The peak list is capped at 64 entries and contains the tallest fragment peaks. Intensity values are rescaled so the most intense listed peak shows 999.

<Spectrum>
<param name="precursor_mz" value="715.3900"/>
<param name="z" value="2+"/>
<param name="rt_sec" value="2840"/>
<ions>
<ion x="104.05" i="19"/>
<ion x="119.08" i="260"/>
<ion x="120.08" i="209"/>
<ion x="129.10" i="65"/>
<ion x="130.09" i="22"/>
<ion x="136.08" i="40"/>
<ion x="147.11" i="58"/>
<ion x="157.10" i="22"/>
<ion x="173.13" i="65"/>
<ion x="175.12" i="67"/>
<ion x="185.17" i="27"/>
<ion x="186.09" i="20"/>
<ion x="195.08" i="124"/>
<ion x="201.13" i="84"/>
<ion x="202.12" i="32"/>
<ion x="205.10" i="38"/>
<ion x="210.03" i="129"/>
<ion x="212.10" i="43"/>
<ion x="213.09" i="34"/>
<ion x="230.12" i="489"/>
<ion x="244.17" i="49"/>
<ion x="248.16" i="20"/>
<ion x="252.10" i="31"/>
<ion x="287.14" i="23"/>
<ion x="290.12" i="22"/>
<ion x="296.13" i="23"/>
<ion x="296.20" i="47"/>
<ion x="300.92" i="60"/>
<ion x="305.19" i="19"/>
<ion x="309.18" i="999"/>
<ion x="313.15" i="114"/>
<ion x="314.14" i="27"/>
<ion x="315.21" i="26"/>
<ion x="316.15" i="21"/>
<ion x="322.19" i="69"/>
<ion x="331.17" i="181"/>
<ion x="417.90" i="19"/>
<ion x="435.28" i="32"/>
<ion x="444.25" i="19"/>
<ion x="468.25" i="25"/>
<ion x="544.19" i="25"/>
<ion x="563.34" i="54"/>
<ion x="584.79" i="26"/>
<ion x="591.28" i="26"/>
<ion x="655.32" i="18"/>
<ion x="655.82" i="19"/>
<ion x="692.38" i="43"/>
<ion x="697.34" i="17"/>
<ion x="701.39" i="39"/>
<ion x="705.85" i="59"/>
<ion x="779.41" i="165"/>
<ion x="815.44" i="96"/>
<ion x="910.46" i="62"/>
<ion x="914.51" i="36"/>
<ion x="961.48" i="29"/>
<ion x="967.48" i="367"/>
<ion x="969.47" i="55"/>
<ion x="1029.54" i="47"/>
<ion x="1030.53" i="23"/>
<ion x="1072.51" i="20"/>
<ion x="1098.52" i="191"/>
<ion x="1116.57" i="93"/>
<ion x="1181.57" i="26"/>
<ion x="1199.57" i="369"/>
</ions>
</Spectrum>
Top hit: LSLSDVNGSIEAPK, probability 99%
Intensity explained: 13%
Bond coverage: 10 of 13
Source protein: Divalent metal cation transporter MntH (mntH, A0AB35FXP4)
Position in protein: 20-33
Organism: Leuconostoc gelidum
Observed mass: 1428.765 Da
Specificity: one end was not made by the enzyme
Order not shown by the fragments: L1-S2, G8-I10
Peak annotations: 147.11 (y1), 244.17 (y2), 315.21 (y3), 444.25 (y4), 701.39 (y7), 815.44 (y8), 914.51 (y9), 1029.54 (y10), 1116.57 (y11), 201.13 (b2), 129.10 (y1-H2O), 130.09 (y1-NH3), 296.20 (b3-H2O), 173.13 (a2)

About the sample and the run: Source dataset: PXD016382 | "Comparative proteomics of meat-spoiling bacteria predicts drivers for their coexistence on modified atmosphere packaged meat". The sample was digested using trypsin. Run on Q Exactive HF-X, fragmented with HCD.